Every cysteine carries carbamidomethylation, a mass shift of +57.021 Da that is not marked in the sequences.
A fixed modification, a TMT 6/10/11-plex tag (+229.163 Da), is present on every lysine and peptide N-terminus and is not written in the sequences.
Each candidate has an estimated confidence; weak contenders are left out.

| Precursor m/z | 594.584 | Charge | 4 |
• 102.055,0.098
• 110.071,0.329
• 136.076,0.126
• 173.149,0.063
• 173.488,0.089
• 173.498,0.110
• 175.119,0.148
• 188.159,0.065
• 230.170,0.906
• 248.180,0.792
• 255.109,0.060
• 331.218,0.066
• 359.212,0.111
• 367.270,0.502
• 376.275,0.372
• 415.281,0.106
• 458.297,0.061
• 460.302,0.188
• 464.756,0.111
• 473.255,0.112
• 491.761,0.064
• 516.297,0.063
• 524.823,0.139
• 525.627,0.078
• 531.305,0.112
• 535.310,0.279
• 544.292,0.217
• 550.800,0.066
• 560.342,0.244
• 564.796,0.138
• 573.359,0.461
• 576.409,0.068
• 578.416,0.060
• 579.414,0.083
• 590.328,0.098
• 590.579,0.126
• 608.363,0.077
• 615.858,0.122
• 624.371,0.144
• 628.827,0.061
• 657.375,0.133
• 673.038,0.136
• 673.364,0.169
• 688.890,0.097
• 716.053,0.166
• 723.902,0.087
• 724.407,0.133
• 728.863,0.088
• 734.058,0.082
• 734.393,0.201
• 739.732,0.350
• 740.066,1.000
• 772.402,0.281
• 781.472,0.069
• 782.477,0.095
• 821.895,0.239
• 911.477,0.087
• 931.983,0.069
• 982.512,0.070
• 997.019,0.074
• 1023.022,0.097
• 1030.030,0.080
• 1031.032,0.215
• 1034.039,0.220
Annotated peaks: y1 +K 376.275 | y2^2 +K 367.270 | y4^2 +AD 460.302 | y5^2 +E 524.823 | y6^2 +A 560.342 | y7^2 +Q 624.371 | y8^2 +E 688.890 | y9^2 +A 724.407 | y10^3 +R 535.310 | y14^3 673.038 | b1 +E 359.212 | b2 +N 473.255 | b3 +A 544.292 | b4 +L 657.375 | b5 +D 772.402 | b6^2 +R 464.756 | b8^2 +AE 564.796 | b9^2 +Q 628.827 | b11^2 +AE 728.863 | b13^2 +AD 821.895 | y7-NH3^2 615.858 | b6-NH3 911.477 | b7-NH3 982.512 | b7-NH3^2 491.761 | a1 331.218 | a3 516.297 | p-NH3^4 590.328 | imm E 102.055 | cleaved tag 230.170 | p-NH3^4 13C 590.579
Top candidate: ENALDRAEQAEADKK - 50%; alternatively ENAIDRAEQAEADKK - 50%
The sequence fits with Ile and with Leu.
Measured neutral mass: 2374.307 Da

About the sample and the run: Sample from Sus scrofa domesticus. The sample was digested using trypsin. Fragment spectra were generated by HCD and measured on Orbitrap Fusion.